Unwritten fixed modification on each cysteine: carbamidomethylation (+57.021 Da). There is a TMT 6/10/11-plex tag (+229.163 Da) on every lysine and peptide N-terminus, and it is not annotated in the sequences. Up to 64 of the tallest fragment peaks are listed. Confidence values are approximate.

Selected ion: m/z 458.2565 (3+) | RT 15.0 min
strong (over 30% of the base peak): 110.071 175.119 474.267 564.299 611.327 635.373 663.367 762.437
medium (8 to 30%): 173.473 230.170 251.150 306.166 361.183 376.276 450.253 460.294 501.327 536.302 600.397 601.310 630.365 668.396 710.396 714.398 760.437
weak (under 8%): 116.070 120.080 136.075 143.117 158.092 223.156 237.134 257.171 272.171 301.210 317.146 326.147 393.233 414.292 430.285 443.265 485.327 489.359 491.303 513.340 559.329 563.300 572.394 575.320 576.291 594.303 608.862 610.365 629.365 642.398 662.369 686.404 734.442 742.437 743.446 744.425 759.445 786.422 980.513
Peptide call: YGNVVHLGER, probability 99%
PTMs: only the fixed ones; Elemental formula: C58[13C]4H98N17[15N]O17; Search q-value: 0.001; Species: Chlamydomonas reinhardtii; Measured neutral mass: 1371.748 Da
Matched peaks: 564.299: b3, 611.327: y5, 663.367: b4, 474.267: y4, 762.437: b5, 110.071: immonium H, 635.373: a4, 175.119: y1, 361.183: y3, 306.166: y5++, 450.253: b2, 710.396: y6, 230.170: tag ion, 536.302: a3, 251.150: int. HL, 223.156: int. HL-CO, 594.303: y5-NH3, 734.442: a5, 158.092: y1-NH3, 393.233: b1, 744.425: b5-H2O, 237.134: int. VH, 136.075: immonium Y

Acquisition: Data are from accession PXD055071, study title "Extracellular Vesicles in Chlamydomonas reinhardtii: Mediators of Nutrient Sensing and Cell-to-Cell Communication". The analysed material came from Chlamydomonas reinhardtii. Digestion: trypsin. The instrument in this experiment was Orbitrap Fusion; ions were fragmented by HCD.